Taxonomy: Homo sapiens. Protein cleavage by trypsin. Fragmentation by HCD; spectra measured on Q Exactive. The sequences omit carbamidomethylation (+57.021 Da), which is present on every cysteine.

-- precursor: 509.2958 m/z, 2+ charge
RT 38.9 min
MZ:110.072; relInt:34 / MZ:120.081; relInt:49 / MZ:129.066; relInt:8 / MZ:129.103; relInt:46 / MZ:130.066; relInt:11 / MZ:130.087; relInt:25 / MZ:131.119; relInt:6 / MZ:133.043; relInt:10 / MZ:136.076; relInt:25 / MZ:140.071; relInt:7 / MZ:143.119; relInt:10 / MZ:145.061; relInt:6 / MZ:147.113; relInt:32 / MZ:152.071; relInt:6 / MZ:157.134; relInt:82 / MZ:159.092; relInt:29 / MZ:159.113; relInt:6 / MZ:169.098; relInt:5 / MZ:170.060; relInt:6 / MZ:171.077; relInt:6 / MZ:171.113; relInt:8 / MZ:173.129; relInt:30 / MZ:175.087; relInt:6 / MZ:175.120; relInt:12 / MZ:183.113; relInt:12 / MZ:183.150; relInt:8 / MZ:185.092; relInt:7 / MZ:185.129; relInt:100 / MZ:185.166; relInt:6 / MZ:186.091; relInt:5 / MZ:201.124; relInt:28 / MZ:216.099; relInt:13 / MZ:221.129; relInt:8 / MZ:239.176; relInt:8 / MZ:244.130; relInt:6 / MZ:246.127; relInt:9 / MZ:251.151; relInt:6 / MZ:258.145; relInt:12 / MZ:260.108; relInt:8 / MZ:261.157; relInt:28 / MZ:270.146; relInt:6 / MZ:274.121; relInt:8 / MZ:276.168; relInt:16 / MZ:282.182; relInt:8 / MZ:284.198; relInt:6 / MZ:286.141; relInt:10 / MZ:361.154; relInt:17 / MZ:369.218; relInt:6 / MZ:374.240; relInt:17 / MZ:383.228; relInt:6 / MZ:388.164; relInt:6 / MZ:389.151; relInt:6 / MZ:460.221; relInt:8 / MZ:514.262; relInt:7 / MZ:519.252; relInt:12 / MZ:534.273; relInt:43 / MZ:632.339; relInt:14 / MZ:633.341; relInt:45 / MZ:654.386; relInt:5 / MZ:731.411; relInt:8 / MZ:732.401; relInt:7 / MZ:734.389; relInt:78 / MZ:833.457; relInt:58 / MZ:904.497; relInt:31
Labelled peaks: 185.129: b2; 157.134: a2; 734.389: y6; 833.457: y7; 129.103: y1-H2O; 633.341: y5; 534.273: y4; 147.113: y1; 904.497: y8; 173.129: VT-CO internal; 261.157: y2; 201.124: VT internal; 130.087: y1-NH3; 361.154: TVC internal; 374.240: y3; 183.113: VT-H2O internal; 133.043: immonium C(cam); 143.119: AV-CO internal; 246.127: CI-CO internal; 460.221: VTVC internal; 260.108: VC internal; 274.121: CI internal; 171.113: AV internal; 244.130: y2-NH3; 388.164: CIN internal; 284.198: b3
Shortlist:
#1 LAVTVCINK	high
Mods: only the fixed ones | Molecular formula: C44H80N12O13S | Calculated mass: 1016.5689 Da | Matched intensity: 65% | Backbone bonds with an ion: 8 of 8 | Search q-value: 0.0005 | From protein: 116 kDa U5 small nuclear ribonucleoprotein component (EFTUD2, Q15029) | Location: 251-259 | Organism: Homo sapiens | Order not fixed by the main ion series: none